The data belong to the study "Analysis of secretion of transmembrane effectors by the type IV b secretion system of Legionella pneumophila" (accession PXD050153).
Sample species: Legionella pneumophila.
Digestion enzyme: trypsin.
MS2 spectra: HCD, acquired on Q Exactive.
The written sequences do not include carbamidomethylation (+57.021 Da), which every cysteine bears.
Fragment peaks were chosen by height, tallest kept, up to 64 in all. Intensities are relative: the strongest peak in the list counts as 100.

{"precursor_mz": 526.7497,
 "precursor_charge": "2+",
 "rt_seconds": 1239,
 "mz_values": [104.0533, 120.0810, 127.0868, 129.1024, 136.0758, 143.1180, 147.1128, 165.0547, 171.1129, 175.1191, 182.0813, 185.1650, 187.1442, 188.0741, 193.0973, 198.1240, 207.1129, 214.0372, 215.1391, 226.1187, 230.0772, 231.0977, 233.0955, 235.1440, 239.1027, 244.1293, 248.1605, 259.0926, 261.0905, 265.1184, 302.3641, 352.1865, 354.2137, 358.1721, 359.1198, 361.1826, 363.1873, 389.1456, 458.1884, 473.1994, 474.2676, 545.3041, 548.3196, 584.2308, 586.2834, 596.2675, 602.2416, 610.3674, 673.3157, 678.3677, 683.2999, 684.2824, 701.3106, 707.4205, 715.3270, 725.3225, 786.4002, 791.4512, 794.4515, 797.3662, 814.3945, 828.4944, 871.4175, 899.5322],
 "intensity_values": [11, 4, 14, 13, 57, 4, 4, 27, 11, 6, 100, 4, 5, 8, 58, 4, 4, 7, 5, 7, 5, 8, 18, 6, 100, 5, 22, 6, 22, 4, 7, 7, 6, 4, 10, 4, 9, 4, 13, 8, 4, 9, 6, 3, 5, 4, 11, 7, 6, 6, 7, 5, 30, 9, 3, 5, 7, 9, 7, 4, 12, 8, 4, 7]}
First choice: DKNDEVIGY, probability 0.98
Mass error: +2.5 ppm | Bonds covered: 7 of 8 | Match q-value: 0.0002 | Observed mass: 1051.485 Da | Termini: one end was not made by the enzyme | Residues the ladder does not order: D1-K2
Identified fragments:
| m/z | ion |
|---|---|
| 136.0758 | immonium Y |
| 143.1180 | int. IG-CO |
| 171.1129 | int. IG |
| 182.0813 | y1 |
| 226.1187 | b2-H2O |
| 230.0772 | int. ND |
| 239.1027 | y2 |
| 244.1293 | b2 |
| 352.1865 | y3 |
| 358.1721 | b3 |
| 359.1198 | int. NDE |
| 458.1884 | int. NDEV |
| 473.1994 | b4 |
| 584.2308 | b5-H2O |
| 602.2416 | b5 |
| 673.3157 | a6 |
| 683.2999 | b6-H2O |
| 684.2824 | b6-NH3 |
| 701.3106 | b6 |
| 786.4002 | a7 |
| 797.3662 | b7-NH3 |
| 814.3945 | b7 |
| 871.4175 | b8 |